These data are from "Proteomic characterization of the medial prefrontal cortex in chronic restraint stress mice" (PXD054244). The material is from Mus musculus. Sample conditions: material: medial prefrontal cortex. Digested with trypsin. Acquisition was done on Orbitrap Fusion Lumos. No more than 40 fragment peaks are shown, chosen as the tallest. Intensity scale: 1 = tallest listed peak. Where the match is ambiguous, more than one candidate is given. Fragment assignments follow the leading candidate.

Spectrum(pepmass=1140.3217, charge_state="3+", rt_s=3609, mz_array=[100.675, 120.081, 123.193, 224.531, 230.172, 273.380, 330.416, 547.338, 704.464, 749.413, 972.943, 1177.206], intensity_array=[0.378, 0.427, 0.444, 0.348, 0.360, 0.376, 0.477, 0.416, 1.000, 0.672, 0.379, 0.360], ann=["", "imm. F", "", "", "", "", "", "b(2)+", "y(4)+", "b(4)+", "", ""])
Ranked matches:
  [+304.2071]-LEAMLFAIDEINK[+304.2071]DNYLLPGVK[+304.2071]: tentative
Neutral mass: 3417.943 Da